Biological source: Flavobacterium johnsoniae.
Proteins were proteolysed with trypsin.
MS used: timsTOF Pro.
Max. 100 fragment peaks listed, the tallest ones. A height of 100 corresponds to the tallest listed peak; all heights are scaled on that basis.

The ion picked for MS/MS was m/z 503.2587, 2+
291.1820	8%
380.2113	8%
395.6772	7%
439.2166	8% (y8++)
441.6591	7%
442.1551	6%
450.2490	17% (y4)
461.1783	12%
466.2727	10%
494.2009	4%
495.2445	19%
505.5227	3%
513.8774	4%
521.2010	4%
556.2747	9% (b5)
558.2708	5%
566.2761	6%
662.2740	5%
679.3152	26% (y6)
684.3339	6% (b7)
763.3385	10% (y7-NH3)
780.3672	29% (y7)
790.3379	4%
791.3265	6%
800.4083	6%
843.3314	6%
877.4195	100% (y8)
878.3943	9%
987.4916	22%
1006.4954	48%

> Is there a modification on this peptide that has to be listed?
No, there is none to report.

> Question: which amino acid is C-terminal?
That is arginine (R).

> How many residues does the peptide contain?
The peptide is 9 residues long.

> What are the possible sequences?
KPTNDAGFR [99%]

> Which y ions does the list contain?
y4, y6, y7 and y8.